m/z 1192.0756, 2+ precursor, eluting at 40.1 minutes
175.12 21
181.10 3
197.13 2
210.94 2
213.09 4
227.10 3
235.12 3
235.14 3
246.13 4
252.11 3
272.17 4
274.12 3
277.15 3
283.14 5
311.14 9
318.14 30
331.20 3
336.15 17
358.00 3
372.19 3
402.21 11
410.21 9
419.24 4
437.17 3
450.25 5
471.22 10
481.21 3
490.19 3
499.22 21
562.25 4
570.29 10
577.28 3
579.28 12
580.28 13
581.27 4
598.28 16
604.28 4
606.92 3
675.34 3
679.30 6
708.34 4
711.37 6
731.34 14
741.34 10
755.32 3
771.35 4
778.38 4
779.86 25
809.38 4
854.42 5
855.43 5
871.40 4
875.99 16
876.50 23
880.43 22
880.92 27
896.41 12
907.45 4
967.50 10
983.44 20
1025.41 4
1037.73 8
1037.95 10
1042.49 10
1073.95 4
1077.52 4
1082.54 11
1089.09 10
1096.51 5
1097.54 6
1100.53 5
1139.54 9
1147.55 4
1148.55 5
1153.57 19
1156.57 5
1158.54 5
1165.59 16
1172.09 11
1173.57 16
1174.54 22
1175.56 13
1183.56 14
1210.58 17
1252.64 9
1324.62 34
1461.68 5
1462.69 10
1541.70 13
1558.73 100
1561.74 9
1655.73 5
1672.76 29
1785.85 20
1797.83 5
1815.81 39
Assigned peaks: y1 175.12, y3 450.25, y4 579.28, y5 708.34, y6 809.38, y7 896.41, y8 983.44, y9 1096.51, y10 1210.58, y11 1324.62, y12 1461.68, y12^2+ 731.34, y13 1558.73, y13^2+ 779.86, y14 1672.76, y15 1785.85, y19^2+ 1148.55, b3 336.15, b4 499.22, b5 598.28, b6 711.37, b10 1173.57, y4-NH3 562.25, y13-NH3 1541.70, y13-NH3^2+ 771.35, y14-NH3 1655.73, y19-H2O^2+ 1139.54, b3-H2O 318.14, b4-H2O 481.21, b5-H2O 580.28, b9-NH3 1042.49, a4 471.22, a5 570.29, p-NH3^2+ 1183.56, int. PH 235.12, int. HN 252.11, int. FY-CO 283.14, int. FY 311.14, int. FYV 410.21
Proposed sequence: STFYVLNPHNNLSSTEEQFR
Confidence: 99%
Mods: none
Molecular formula: C105H155N29O35
Monoisotopic mass: 2382.1240 Da
Bonds covered: 17 of 19
From protein: Separin (ESPL1, Q14674)
Location: 1947-1966
Neutral mass: 2382.137 Da

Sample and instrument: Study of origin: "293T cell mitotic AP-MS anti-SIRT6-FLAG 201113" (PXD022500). The sample was obtained from Homo sapiens. Sample details: strain: HEK293T; material: cells; treatment: paclitaxel (mitotic arrest); time: mitosis; medium: DMEM with 10% fetal bovine serum; extract: anti-FLAG immunoprecipitation, in-gel digest. Digested with trypsin. Instrument: Q Exactive HF, HCD.